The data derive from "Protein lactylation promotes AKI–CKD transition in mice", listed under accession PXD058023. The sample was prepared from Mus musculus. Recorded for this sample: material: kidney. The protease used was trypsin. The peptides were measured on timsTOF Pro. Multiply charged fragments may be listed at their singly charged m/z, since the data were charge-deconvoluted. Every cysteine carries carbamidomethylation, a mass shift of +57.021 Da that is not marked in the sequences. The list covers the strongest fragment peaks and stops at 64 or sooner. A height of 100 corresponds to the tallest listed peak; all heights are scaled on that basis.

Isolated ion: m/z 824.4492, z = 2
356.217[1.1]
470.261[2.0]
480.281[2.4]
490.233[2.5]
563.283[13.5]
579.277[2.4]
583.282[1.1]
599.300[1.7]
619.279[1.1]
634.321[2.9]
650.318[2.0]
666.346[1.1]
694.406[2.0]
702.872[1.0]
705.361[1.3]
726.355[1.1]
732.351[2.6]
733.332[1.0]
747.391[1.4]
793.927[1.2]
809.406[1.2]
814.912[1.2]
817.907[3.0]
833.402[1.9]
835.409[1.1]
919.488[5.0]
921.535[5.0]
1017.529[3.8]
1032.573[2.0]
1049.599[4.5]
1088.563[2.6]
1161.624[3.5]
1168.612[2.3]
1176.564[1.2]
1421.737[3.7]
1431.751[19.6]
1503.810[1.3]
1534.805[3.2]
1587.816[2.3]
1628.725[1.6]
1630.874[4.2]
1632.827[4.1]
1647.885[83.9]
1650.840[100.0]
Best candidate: LLENEQVQK[hydroxyisobutyryl]SFVK (low, 40%)
Ion assignments: parent at 1647.885 | y7 at 921.535 | y8 at 1049.599 | y11 at 1421.737 | y9-NH3 at 1161.624 | y12 at 1534.805 | y4 at 480.281 | b9 at 1168.612 | b4 at 470.261 | y8-NH3 at 1032.573 | y5 at 694.406 | b5 at 599.300 | b7-NH3 at 809.406 | b3 at 356.217